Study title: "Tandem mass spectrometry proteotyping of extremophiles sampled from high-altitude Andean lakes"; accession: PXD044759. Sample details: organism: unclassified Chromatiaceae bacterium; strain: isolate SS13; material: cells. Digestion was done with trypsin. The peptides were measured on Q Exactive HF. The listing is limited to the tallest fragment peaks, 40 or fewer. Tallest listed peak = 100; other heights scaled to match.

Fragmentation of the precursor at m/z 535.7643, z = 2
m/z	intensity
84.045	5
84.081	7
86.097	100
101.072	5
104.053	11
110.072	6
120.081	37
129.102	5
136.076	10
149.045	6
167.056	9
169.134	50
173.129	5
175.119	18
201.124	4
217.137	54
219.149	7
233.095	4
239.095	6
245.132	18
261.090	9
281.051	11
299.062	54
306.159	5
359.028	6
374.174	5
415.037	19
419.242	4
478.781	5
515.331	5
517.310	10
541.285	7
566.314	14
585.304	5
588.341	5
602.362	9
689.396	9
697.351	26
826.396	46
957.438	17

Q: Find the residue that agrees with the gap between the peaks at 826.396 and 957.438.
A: The gap is 131.042, which matches methionine (M), residue mass 131.040.

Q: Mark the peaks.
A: 175.119 -> y1 +R | 306.159 -> y2 +M | 419.242 -> y3 +L | 566.314 -> y4 +F | 697.351 -> y5 +M | 826.396 -> y6 +E | 957.438 -> y7 +M | 245.132 -> b2 +IM | 374.174 -> b3 +E | 217.137 -> a2 | 233.095 -> internal ME-CO | 261.090 -> internal ME | 84.045 -> imm E-H2O | 86.097 -> imm L/I | 104.053 -> imm M | 120.081 -> imm F

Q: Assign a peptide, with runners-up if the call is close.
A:
- IMEMFLMR (confident)

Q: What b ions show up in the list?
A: b2 and b3.

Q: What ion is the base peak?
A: The signal at m/z 86.097 corresponds to imm L/I, namely the immonium ion of leucine or isoleucine.

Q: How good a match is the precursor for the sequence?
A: The mass error is +1.7 ppm, as the calculated m/z is 535.7634.

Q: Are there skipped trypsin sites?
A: There are none.